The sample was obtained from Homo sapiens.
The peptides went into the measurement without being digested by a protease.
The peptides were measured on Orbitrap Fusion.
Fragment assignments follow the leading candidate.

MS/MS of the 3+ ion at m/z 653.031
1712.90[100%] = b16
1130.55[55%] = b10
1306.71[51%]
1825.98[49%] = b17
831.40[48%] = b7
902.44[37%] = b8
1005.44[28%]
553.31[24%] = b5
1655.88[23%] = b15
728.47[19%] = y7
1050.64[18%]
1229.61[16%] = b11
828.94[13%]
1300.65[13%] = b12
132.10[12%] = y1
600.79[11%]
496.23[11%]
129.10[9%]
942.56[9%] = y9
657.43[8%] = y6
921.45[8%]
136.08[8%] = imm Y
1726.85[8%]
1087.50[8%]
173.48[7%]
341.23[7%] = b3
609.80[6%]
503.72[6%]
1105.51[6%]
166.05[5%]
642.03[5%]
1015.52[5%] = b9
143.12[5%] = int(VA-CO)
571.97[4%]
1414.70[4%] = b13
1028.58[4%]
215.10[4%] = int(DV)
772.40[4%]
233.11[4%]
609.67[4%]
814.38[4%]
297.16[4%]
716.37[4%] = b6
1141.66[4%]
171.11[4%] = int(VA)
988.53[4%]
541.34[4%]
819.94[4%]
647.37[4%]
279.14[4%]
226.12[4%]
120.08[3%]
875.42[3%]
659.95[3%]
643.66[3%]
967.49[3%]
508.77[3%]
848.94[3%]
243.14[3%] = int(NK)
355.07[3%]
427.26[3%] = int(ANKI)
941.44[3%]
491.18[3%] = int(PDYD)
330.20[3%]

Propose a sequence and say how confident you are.
RLAPDYDALDVANKIGII
Match probability: 0.99
Not ruled out: n/a

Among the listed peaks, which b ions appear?
b3, b5, b6, b7, b8, b9, b10, b11, b12, b13, b15, b16 and b17.